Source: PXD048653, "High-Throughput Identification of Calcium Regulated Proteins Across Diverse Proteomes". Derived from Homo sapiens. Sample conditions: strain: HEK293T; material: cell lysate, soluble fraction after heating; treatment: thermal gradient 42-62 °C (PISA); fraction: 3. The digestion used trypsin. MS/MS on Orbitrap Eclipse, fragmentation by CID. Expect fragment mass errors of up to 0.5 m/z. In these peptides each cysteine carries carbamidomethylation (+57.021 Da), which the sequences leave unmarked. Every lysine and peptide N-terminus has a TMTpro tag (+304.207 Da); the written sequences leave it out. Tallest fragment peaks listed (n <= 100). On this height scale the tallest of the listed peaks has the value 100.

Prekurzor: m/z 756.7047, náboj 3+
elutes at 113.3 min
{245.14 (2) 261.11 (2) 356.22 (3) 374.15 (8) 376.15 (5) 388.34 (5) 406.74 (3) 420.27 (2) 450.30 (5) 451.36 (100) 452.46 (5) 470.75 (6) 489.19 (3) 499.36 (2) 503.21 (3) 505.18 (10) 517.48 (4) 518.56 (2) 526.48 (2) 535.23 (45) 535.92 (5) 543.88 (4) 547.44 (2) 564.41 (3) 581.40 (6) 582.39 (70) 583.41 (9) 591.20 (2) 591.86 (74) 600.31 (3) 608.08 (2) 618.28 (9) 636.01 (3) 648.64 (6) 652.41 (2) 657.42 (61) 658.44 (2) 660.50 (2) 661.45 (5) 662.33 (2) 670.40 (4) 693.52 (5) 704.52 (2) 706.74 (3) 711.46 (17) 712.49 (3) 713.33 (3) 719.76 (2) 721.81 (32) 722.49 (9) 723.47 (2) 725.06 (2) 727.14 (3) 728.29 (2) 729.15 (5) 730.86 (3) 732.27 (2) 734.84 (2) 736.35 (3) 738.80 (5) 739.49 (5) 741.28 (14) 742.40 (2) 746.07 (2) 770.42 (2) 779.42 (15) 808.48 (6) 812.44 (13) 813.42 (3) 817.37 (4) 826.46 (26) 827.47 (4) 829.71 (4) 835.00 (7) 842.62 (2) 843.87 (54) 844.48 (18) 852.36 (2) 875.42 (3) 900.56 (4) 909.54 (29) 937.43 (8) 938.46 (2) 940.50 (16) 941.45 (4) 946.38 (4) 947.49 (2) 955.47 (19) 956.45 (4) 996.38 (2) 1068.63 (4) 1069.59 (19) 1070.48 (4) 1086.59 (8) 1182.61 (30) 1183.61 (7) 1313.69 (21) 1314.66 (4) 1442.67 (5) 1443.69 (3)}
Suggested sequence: DYSAAQELMEDEMK
Certainty: 0.99
Competing matches: n/a
Elemental formula: C84[13C]14H156N18[15N]4O34S2
Calculated monoisotopic mass: 2267.0947 Da
Precursor mass error: -1.1 ppm
Explained intensity: 75%
Protein: Tudor domain-containing protein 7 (TDRD7, Q8NHU6)
Residues: 486-499
Taxon: Homo sapiens
Neutral mass: 2267.092 Da
Order taken from the database: Y2-S3
Peak assignments:
420.27,b1
451.36,y1
452.46,y1 13C
535.23,b7 2+
564.41,y2-H2O
582.39,y2
591.86,b8 2+
600.31,y7 2+
652.41,b3-H2O
657.42,b9 2+
670.40,b3
693.52,y3-H2O
711.46,y3
712.49,y3 13C
721.81,b10 2+
741.28,b4
742.40,b4 13C
779.42,b11 2+
808.48,y4-H2O
812.44,b5
813.42,b5 13C
826.46,y4
827.47,y4 13C
843.87,b12 2+ or y12 2+
909.54,b13 2+
940.50,b6
941.45,b6 13C
955.47,y5
956.45,y5 13C
1068.63,y6-H2O
1069.59,b7
1070.48,b7 13C
1086.59,y6
1182.61,b8
1183.61,b8 13C
1313.69,b9
1314.66,b9 13C
1442.67,b10
1443.69,b10 13C